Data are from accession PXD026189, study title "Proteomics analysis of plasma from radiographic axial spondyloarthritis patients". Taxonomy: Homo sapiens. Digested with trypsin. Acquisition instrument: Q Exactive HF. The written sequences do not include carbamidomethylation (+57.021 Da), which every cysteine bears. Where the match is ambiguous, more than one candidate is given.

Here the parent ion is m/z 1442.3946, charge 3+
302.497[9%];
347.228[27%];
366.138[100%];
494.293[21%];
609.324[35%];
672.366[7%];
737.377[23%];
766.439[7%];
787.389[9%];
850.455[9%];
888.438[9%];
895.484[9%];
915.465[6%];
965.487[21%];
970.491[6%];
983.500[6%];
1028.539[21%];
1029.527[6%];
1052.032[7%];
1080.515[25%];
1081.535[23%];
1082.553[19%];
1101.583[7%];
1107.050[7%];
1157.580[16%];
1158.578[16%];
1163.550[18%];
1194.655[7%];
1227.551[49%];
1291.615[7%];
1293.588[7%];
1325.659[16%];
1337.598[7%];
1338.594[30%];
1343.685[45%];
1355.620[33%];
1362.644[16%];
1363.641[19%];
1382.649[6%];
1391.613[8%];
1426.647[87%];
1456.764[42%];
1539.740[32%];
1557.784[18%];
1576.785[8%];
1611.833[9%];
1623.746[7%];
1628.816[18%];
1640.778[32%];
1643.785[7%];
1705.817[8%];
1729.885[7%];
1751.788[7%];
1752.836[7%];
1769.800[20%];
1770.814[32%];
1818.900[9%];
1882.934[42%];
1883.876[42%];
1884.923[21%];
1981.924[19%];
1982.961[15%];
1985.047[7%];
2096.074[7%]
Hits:
1. FDPAKLDQIESVITATSANTQLVLETLAQM(ox)DDLQDFLSK (99%)
Modifications: oxidation on M30 | Cleavages seen: 23 of 38 | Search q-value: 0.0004 | Protein: Inter-alpha-trypsin inhibitor heavy chain H2 (ITIH2, P19823) | Position in protein: 533-571 | Organism: Homo sapiens | Neutral mass: 4324.162 Da
Peak annotations:
347.228,y(3)
494.293,y(4)
609.324,y(5)
737.377,y(6)
850.455,y(7)
965.487,y(8)
1080.515,y(9)
1227.551,y(10)
1355.620,y(11)
1426.647,y(12)
1539.740,y(13)
1640.778,y(14)
1769.800,y(15)
1882.934,y(16)
672.366,b(6)
787.389,b(7)
915.465,b(8)
1028.539,b(9)
1157.580,b(10)
1343.685,b(12)
1456.764,b(13)
1729.885,b(16)
1052.032,b(20)++
1163.550,y(10)-CH4SO
1291.615,y(11)-CH4SO
1337.598,y(11)-H2O
1338.594,y(11)-NH3
1362.644,y(12)-CH4SO
1576.785,y(14)-CH4SO
1623.746,y(14)-NH3
1705.817,y(15)-CH4SO
1751.788,y(15)-H2O
1818.900,y(33)-NH3++
1325.659,b(12)-H2O
1611.833,b(15)-NH3
1107.050,b(21)-H2O++
1158.578,b(10) isotope
1363.641,y(12)-CH4SO isotope
1770.814,y(15) isotope